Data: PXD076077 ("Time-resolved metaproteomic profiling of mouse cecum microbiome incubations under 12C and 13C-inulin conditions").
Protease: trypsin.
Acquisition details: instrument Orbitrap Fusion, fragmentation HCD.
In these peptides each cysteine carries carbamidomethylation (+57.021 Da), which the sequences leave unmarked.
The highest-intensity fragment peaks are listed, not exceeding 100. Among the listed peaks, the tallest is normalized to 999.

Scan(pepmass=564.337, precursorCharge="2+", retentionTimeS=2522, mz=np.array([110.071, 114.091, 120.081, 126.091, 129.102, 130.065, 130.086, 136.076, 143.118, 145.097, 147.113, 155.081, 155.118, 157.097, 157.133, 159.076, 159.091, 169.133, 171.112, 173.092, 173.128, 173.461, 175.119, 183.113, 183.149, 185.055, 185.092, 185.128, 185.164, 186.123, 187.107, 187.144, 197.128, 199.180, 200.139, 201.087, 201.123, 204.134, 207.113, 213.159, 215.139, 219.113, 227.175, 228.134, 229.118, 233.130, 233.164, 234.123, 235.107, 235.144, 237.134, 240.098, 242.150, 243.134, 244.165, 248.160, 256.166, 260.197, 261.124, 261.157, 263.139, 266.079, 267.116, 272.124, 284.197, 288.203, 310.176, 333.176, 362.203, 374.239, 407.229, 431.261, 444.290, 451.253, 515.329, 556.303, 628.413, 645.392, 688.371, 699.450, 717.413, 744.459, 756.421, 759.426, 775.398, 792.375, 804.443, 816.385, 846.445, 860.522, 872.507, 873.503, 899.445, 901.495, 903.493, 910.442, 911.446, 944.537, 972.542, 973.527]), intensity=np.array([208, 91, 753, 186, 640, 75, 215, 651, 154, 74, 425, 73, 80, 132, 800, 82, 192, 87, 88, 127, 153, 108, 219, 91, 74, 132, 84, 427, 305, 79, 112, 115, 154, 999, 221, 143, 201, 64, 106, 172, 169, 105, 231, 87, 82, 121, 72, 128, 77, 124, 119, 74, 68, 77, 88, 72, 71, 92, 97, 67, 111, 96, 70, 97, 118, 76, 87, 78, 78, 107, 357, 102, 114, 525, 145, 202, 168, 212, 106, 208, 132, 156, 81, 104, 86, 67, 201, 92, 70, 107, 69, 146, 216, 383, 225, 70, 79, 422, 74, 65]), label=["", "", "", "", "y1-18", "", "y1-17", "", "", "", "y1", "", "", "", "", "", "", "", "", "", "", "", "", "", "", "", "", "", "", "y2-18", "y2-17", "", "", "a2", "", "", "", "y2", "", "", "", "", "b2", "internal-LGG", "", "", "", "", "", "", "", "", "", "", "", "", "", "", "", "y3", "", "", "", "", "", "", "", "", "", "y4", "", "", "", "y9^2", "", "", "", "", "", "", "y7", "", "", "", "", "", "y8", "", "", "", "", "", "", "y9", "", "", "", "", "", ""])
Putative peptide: LIPSTLELGGK
Chance of being right: 0.50
Lower-ranked matches: IIPSTLELGGK, probability 0.50
Precursor neutral mass: 1126.659 Da